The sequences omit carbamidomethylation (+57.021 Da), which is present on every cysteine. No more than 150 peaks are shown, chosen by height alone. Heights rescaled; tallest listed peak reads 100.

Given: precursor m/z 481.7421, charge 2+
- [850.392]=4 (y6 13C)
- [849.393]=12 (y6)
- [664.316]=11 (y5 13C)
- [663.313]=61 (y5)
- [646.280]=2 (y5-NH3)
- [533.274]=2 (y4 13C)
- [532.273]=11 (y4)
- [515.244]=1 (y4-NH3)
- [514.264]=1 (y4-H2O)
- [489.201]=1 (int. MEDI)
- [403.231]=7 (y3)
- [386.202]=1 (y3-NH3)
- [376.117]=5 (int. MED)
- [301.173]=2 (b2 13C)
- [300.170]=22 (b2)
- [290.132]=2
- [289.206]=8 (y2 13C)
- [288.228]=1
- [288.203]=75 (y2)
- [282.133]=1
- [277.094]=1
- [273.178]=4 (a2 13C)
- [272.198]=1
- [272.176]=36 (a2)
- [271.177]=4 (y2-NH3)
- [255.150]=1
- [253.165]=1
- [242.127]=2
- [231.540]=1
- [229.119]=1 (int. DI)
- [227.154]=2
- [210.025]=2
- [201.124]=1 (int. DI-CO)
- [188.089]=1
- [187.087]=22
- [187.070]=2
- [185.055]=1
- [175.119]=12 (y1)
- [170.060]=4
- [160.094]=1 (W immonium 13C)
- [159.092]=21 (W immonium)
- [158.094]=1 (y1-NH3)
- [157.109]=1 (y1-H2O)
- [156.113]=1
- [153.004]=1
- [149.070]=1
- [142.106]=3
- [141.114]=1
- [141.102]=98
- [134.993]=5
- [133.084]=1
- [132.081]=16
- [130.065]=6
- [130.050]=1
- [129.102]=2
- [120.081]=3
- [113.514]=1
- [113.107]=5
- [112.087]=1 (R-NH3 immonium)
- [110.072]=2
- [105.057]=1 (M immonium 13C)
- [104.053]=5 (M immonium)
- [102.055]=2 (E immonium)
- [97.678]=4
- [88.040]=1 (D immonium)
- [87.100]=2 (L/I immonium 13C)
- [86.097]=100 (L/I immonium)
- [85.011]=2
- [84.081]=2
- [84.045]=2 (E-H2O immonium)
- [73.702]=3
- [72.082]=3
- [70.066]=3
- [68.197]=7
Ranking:
#1 LWMEDIR (secure, 99%)
Matched intensity: 67%; Bond coverage: 6 of 6; Protein match: Uncharacterized protein (LtaPh_3317300, A0A640KWM2); Residues: 252-258; Precursor neutral mass: 961.470 Da; Order not shown by the fragments: none

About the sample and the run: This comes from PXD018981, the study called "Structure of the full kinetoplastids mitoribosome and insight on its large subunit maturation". Species in the dataset: Leishmania tarentolae and Trypanosoma cruzi cruzi. Proteins were cut into peptides with trypsin. Fragment spectra were generated by HCD and measured on Q Exactive.